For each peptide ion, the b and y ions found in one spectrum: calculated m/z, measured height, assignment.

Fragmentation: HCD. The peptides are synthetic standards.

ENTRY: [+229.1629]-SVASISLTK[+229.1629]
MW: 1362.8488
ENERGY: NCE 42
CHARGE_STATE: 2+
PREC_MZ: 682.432
317.202 (100) <b1>
376.276 (56) <y1>
416.271 (67) <b2>
477.323 (52) <y2>
487.308 (65) <b3>
574.340 (97) <b4>
590.407 (22) <y3>
677.440 (49) <y4>
687.424 (31) <b5>
774.456 (41) <b6>
790.524 (10) <y5>
877.556 (18) <y6>
887.540 (8) <b7>
948.593 (16) <y7>
988.588 (7) <b8>
1047.661 (4) <y8>
END

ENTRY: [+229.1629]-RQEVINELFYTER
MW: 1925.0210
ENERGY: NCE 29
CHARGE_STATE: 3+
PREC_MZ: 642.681
175.119 (38) <y1>
322.190 (38) <b3(2+)>
371.724 (22) <b4(2+)>
405.209 (14) <y3>
428.266 (35) <b5(2+)>
485.288 (32) <b6(2+)>
549.809 (100) <b7(2+)>
568.273 (41) <y4>
606.351 (78) <b8(2+)>
679.885 (65) <b9(2+)>
715.341 (70) <y5>
742.441 (14) <b4>
761.417 (38) <b10(2+)>
811.941 (16) <b11(2+)>
828.425 (41) <y6>
855.525 (5) <b5>
876.462 (54) <b12(2+)>
957.468 (19) <y7>
969.568 (3) <b6>
1071.510 (30) <y8>
1098.610 (5) <b7>
1184.595 (16) <y9>
1211.695 (3) <b8>
1283.663 (8) <y10>
END

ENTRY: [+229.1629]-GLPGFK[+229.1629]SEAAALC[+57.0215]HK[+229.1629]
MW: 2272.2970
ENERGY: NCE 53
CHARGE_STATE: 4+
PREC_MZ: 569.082
257.171 (24) <y2(2+)>
287.192 (65) <b1>
337.186 (4) <y3(2+)>
376.276 (100) <y1>
400.276 (86) <b2>
497.328 (3) <b3>
529.842 (23) <b6(2+)>
554.350 (35) <b4>
573.358 (12) <b7(2+)>
637.879 (38) <b8(2+)>
673.398 (23) <b9(2+)>
701.418 (5) <b5>
708.916 (6) <b10(2+)>
786.449 (2) <y4>
857.486 (1) <y5>
END

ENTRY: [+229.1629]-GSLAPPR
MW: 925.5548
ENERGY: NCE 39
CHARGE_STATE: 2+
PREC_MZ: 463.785
175.119 (45) <y1>
272.172 (4) <y2>
287.192 (4) <b1>
369.224 (17) <y3>
374.224 (13) <b2>
440.262 (6) <y4>
487.308 (45) <b3>
553.346 (3) <y5>
558.345 (100) <b4>
640.378 (9) <y6>
655.398 (5) <b5>
END

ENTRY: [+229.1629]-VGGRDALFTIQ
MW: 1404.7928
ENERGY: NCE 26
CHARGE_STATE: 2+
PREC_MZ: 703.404
147.076 (33) <y1>
260.160 (17) <y2>
329.239 (8) <b1>
357.708 (17) <b5(2+)>
523.303 (17) <b8(2+)>
573.827 (42) <b9(2+)>
621.361 (17) <y5>
630.369 (100) <b10(2+)>
714.410 (17) <b5>
1077.569 (17) <y10>
1146.647 (17) <b9>
1259.731 (17) <b10>
END

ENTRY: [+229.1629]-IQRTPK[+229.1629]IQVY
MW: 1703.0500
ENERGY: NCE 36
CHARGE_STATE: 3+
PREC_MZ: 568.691
182.081 (76) <y1>
281.150 (32) <y2>
314.211 (63) <b3(2+)>
343.254 (63) <b1>
364.734 (11) <b4(2+)>
409.208 (8) <y3>
471.313 (37) <b2>
591.890 (26) <b6(2+)>
617.379 (18) <y8(2+)>
627.414 (26) <b3>
648.432 (42) <b7(2+)>
681.409 (50) <y9(2+)>
712.461 (100) <b8(2+)>
825.514 (21) <b5>
976.603 (66) <y6>
1077.651 (29) <y7>
END

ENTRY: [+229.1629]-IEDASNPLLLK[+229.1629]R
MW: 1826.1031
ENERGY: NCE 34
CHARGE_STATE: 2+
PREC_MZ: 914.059
175.119 (43) <y1>
343.254 (50) <b1>
472.297 (27) <b2>
532.377 (10) <y2>
587.324 (100) <b3>
620.901 (55) <y9(2+)>
645.461 (11) <y3>
658.361 (19) <b4>
678.414 (13) <y10(2+)>
742.935 (5) <y11(2+)>
745.393 (12) <b5>
758.545 (9) <y4>
827.003 (29) <b11(2+)>
859.436 (37) <b6>
968.682 (32) <y6>
1069.573 (9) <b8>
1082.725 (10) <y7>
1169.757 (16) <y8>
1182.657 (10) <b9>
1240.794 (55) <y9>
1295.741 (6) <b10>
1355.821 (12) <y10>
1484.863 (20) <y11>
1652.999 (7) <b11>
END

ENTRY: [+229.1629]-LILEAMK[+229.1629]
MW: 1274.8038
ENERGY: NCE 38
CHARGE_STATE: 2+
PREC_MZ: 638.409
343.254 (100) <b1>
376.276 (38) <y1>
456.338 (65) <b2>
507.316 (26) <y2>
569.422 (29) <b3>
578.353 (44) <y3>
698.465 (37) <b4>
707.396 (32) <y4>
769.502 (23) <b5>
820.480 (40) <y5>
900.543 (9) <b6>
933.564 (28) <y6>
END

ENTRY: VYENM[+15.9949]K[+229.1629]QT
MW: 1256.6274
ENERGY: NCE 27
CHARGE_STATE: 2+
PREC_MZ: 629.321
248.124 (15) <y2>
263.139 (80) <b2>
392.182 (15) <b3>
433.734 (24) <y5(2+)>
498.255 (32) <y6(2+)>
505.763 (19) <b6(2+)>
569.792 (43) <b7(2+)>
579.787 (46) <y7(2+)>
605.382 (52) <y3>
653.260 (12) <b5>
752.417 (29) <y4>
866.460 (100) <y5>
995.503 (96) <y6>
1010.518 (33) <b6>
1158.566 (8) <y7>
END

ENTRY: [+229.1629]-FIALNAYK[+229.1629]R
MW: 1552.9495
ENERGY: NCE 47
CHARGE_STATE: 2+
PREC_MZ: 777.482
175.119 (57) <y1>
377.239 (100) <b1>
490.323 (51) <b2>
532.377 (6) <y2>
561.360 (43) <b3>
674.444 (15) <b4>
766.477 (6) <y4>
788.487 (22) <b5>
859.524 (10) <b6>
880.520 (7) <y5>
1064.641 (10) <y7>
1177.725 (8) <y8>
END

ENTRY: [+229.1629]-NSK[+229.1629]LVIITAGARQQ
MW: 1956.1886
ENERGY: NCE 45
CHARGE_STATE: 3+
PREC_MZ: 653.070
147.076 (15) <y1>
275.135 (5) <y2>
344.213 (23) <b1>
394.755 (56) <b3(2+)>
431.236 (19) <y3>
451.297 (78) <b4(2+)>
500.831 (100) <b5(2+)>
502.273 (6) <y4>
557.373 (61) <b6(2+)>
613.915 (18) <b7(2+)>
630.332 (15) <y6>
664.439 (10) <b8(2+)>
728.469 (9) <b10(2+)>
731.379 (25) <y7>
763.983 (7) <y12(2+)>
788.503 (7) <b3>
807.499 (3) <y13(2+)>
844.464 (21) <y8>
957.548 (22) <y9>
1000.656 (5) <b5>
1056.616 (10) <y10>
1113.740 (3) <b6>
1169.700 (7) <y11>
END